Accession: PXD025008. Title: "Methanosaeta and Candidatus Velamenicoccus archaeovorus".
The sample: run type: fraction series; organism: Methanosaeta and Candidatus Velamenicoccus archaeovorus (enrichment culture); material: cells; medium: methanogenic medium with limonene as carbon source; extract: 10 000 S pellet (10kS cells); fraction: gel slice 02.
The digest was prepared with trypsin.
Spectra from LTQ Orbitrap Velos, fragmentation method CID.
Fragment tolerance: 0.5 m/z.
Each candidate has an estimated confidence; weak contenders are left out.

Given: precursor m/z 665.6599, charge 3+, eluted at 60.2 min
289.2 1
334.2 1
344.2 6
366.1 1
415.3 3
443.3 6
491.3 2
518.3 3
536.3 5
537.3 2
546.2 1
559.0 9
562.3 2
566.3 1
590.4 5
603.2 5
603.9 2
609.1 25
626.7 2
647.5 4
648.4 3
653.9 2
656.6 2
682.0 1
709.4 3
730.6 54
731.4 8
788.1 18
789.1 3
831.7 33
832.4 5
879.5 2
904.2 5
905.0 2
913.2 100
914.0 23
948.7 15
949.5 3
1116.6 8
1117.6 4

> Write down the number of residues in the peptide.
A total of 17 residues.

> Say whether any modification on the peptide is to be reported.
The answer is no.

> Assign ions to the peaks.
{"y9": 1116.6, "y9^2+": 559.0, "y12^2+": 730.6, "y13^2+": 788.1, "y14^2+": 831.7, "y15^2+": 913.2, "y15^3+": 609.1, "y16^2+": 948.7, "b5": 536.3, "b5-18": 518.3, "b5 isotope": 537.3, "y9 isotope": 1117.6}

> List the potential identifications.
1. VAYSDPFVPSFEHMQLK (confidence 99%)